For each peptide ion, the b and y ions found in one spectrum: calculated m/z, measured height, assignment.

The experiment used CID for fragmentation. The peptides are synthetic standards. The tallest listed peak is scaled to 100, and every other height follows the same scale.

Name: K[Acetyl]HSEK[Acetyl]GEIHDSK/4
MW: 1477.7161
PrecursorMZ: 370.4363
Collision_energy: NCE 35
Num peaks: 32
147.113 2 y1+
198.106 2 b3++
234.145 65 y2+
243.619 4 y4++
251.129 6 b6+++
262.627 16 b4++
300.161 56 y5++
308.172 37 b2+
319.166 35 y8+++
331.838 1 b8+++
347.680 41 b5++
349.172 13 y3+
362.180 11 y9+++
364.682 2 y6++
376.190 4 b6++
377.524 8 b9+++
391.191 16 y10+++
393.193 100 y7++
395.204 6 b3+
415.867 70 b10+++
436.877 12 y11+++
440.712 14 b7++
444.877 6 b11+++
478.246 53 y8++
486.231 11 y4+
497.254 1 b8++
524.246 15 b4+
542.767 2 y9++
586.283 1 y10++
599.315 7 y5+
694.352 4 b5+
751.373 3 b6+

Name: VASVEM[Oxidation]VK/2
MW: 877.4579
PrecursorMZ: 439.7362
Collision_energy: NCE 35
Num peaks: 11
171.113 27 b2+
258.145 6 b3+
311.167 2 y5++
354.683 10 y6++
357.213 2 b4+
390.202 2 y7++
393.217 4 y3+
522.259 21 y4+
621.328 10 y5+
708.360 100 y6+
779.397 8 y7+

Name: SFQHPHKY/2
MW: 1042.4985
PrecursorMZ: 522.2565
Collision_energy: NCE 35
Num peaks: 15
182.081 4 y1+
235.108 18 b2+
310.176 24 y2+
363.166 26 b3+
405.206 6 y6++
431.720 100 b7++
447.235 14 y3+
478.741 7 y7++
500.225 47 b4+
544.288 47 y4+
597.278 2 b5+
681.347 12 y5+
734.337 29 b6+
809.405 8 y6+
862.432 7 b7+

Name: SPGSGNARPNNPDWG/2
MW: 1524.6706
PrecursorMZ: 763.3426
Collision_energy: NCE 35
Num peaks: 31
242.114 2 b3+
262.119 4 y2+
329.146 4 b4+
364.178 2 b8++
412.704 2 b9++
474.198 24 y4+
500.210 7 b6+
513.741 2 y9++
526.747 6 b11++
571.247 6 b7+
575.273 10 b12++
588.241 9 y5+
599.273 4 y11++
632.787 73 b13++
642.789 8 y12++
671.300 41 y13++
702.284 8 y6+
719.827 18 y14++
725.827 100 b14++
727.348 64 b8+
799.337 28 y7+
824.401 1 b9+
938.444 12 b10+
955.438 13 y8+
1026.475 10 y9+
1052.487 53 b11+
1140.518 3 y10+
1197.540 5 y11+
1264.567 16 b13+
1284.572 3 y12+
1341.593 5 y13+